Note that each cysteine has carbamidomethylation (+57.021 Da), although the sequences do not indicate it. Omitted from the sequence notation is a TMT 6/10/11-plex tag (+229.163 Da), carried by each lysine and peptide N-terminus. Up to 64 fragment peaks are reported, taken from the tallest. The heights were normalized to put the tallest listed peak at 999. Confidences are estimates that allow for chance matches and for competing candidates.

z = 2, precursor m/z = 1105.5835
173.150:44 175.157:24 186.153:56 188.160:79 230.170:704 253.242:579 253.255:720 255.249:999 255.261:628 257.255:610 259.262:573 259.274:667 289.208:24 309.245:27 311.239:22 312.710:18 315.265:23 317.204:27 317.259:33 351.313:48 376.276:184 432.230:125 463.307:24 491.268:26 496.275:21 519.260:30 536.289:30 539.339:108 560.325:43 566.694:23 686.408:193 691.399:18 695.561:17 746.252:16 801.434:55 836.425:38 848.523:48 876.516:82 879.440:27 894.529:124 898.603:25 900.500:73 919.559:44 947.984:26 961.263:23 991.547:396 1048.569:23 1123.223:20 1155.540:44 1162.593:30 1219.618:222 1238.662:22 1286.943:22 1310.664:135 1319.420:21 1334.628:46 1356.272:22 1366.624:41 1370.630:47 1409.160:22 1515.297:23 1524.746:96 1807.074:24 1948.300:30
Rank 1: SDSKN(+0.98)GFDVDFYK, 99%
PTMs: deamidation on N5 | Formula: C92[13C]12H155N18[15N]3O31 | Precursor mass error: +0.6 ppm | Cleavages seen: 11 of 12 | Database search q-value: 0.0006 | Taxon: Mytilus galloprovincialis | Observed mass: 2209.152 Da
Assignments:
| m/z | ion |
|---|---|
| 230.170 | cleaved tag |
| 289.208 | a1 |
| 317.204 | b1 |
| 376.276 | y1 |
| 432.230 | b2 |
| 491.268 | a3 |
| 519.260 | b3 |
| 539.339 | y2 |
| 560.325 | internal DSK |
| 686.408 | y3 |
| 801.434 | y4 |
| 836.425 | b11(2+) |
| 848.523 | a4 |
| 876.516 | b4 |
| 900.500 | y5 |
| 991.547 | b5 |
| 1048.569 | b6 |
| 1162.593 | y7 |
| 1219.618 | y8 |
| 1310.664 | b8 |
| 1524.746 | b10 |

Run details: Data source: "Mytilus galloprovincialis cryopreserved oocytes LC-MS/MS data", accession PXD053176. The sample was sourced from Mytilus galloprovincialis. Digest: trypsin. The mass spectrometer was LTQ Orbitrap Elite.